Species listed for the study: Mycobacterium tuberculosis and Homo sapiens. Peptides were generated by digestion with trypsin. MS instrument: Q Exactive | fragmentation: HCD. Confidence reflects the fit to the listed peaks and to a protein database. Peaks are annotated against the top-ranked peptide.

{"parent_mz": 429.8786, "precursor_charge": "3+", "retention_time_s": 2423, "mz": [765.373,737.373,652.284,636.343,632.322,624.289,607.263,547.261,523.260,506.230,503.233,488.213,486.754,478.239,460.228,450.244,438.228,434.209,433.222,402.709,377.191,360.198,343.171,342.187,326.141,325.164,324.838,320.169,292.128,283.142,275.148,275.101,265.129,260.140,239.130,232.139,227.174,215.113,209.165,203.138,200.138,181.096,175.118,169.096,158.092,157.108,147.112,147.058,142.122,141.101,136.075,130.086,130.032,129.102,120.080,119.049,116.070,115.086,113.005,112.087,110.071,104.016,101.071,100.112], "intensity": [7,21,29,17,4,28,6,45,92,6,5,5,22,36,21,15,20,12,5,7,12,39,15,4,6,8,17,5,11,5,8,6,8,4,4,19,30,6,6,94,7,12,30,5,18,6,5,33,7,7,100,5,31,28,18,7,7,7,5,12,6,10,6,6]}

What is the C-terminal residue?
Arginine (R)

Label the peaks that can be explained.
imm(Q) 101.071 | imm(R-NH3) 112.087 | imm(Y) 136.075 | y1-H2O+ 157.108 | y1-NH3+ 158.092 | y1+ 175.118 | y2-NH3+ 215.113 | y2+ 232.139 | int(YQ) 292.128 | b2+ 320.169 | y3-H2O+ 342.187 | y3-NH3+ 343.171 | y3+ 360.198 | b3+ 377.191 | a4+ 450.244 | b4-H2O+ 460.228 | b4+ 478.239 | y4-NH3+ 506.230 | y4+ 523.260 | a5+ 624.289 | y5+ 636.343 | b5+ 652.284 | a6+ 737.373 | b6+ 765.373

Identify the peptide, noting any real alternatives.
1. RYGTC(pam)IYQGR (confidence 90%)

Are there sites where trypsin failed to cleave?
The chain stayed uncut after R1, which makes 1.

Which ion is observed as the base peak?
At m/z 136.075: imm(Y), corresponding to the immonium ion of tyrosine.

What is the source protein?
Neutrophil defensin 3 (DEFA3, P59666, Homo sapiens), residues 79 to 88 (shared; other genes: 1).

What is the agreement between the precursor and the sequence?
With a calculated m/z of 429.8803, the error comes to -3.9 ppm.